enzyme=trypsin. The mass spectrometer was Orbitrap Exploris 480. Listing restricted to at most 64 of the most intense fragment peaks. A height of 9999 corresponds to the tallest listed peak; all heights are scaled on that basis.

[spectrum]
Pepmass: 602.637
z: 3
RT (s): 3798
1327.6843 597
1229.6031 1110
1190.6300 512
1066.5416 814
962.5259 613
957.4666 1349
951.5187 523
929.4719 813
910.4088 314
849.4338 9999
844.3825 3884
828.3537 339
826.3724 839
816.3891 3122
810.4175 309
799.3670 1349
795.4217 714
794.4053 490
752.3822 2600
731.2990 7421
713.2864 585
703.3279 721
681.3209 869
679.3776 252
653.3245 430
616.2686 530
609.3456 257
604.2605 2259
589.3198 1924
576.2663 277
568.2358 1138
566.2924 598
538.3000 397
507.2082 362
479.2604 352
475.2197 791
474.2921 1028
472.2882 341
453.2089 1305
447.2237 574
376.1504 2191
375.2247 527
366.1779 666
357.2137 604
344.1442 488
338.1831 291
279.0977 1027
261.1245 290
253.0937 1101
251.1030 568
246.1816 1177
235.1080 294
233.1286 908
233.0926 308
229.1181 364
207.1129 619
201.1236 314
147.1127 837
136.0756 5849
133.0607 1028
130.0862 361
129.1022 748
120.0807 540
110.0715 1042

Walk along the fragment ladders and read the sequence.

The uncharged mass of the precursor at m/z 602.637 (3+) is 1804.889 Da.

y ions, from the C-terminus, starting at water plus a proton (19.018):
y1 147.1127: +128.0949 = K
y2 246.1816: +99.0689 = V
y3 375.2247: +129.0431 = E
y4 474.2921: +99.0674 = V
y5 589.3198: +115.0277 = D
y6 752.3822: +163.0624 = Y
y7 849.4338: +97.0516 = P
y8 962.5259: +113.0921 = L/I
y10 1190.6300: +228.1041 = a gap, perhaps D + L/I, or E + V, or M + P, or N + N
y11 1327.6843: +137.0543 = H
The gap from the last y ion to the whole peptide (MH+) is 478.21, which corresponds to residues not identified by this step

Beginning at a proton (1.007), read the b ions from the N-terminus:
b2 279.0977: +278.0904 = a gap, perhaps D + Y, or F + M, or M + M(+15.99)
b(n) 616.2686: +337.1709 = residues not identified by this step
b(n) 731.2990: +115.0304 = D
b(n) 844.3825: +113.0835 = L/I
b(n) 957.4666: +113.0841 = L/I

Between the cleavages of b 279.0977 and y 1327.6843, by the precursor mass: 200.12 = a gap, perhaps L/I + S, or T + V

Combined: (278.0904 Da)(200.12 Da)HDLLPYDVEVK. These steps give only the mass of each gap. Read L as L or I.

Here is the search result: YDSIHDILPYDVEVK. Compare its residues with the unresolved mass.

- YD: calculated 278.090, observed 278.0904
- SI: calculated 200.116, observed 200.12
Whole peptide: calculated 1804.888 Da, measured 1804.889.

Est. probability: 99%
Fragment assignments: y7 (849.4338); b6 (731.2990); Y immonium (136.0756); b7 (844.3825); a7 (816.3891); y6 (752.3822); int. PYDVE (604.2605); int. PYD (376.1504); y5 (589.3198); b8 (957.4666); int. DSIH (453.2089); y2 (246.1816); int. HD (253.0937); H immonium (110.0715); y4 (474.2921); b2 (279.0977); int. PY-CO (233.1286); b7-H2O (826.3724); y1 (147.1127); a8 (929.4719); int. PYDV (475.2197); y1-H2O (129.1022); int. PYDVEV (703.3279); int. IHD (366.1779); y8 (962.5259); y3-H2O (357.2137); y11 (1327.6843); b6-H2O (713.2864); a2 (251.1030); b5 (616.2686); y3 (375.2247); y10 (1190.6300); int. DVE (344.1442); y9++ (538.3000); int. DI (229.1181); int. YDVE (507.2082); y1-NH3 (130.0862); int. IHDI (479.2604); int. SI (201.1236); int. SIH (338.1831); int. PY (261.1245)